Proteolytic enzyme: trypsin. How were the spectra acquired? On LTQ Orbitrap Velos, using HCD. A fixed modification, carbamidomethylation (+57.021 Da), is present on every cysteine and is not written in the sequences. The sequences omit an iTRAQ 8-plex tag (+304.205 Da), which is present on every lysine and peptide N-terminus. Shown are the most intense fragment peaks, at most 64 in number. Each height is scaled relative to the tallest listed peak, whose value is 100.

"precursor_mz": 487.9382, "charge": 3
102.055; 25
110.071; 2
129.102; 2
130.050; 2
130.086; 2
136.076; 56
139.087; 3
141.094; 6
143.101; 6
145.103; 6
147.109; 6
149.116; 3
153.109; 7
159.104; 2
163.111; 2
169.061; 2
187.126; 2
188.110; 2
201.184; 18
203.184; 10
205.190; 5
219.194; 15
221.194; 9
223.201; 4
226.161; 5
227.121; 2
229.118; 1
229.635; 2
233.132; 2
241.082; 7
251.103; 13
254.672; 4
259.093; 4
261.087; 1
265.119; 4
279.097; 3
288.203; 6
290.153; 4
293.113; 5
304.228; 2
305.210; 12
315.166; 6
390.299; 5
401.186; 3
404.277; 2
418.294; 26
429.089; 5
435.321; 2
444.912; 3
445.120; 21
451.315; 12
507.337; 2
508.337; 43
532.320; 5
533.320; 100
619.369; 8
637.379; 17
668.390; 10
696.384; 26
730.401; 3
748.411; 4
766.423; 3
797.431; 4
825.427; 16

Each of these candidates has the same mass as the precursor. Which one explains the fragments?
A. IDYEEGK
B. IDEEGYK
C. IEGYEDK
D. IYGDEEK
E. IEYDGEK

Option A.

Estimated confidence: almost certain, 99%
Identified fragments: imm(E) (102.055), imm(Y) (136.076), y1^2+ (226.161), internal EE-18 (241.082), internal DY-28 (251.103), y2^2+ (254.672), internal EE (259.093), internal YE-28 (265.119), internal DY (279.097), internal YE (293.113), intact tag (305.210), a1 (390.299), b1 (418.294), y1 (451.315), y2 (508.337), b2 (533.320), y3-18 (619.369), y3 (637.379), a3 (668.390), b3 (696.384), y4-18 (748.411), y4 (766.423), a4 (797.431), b4 (825.427)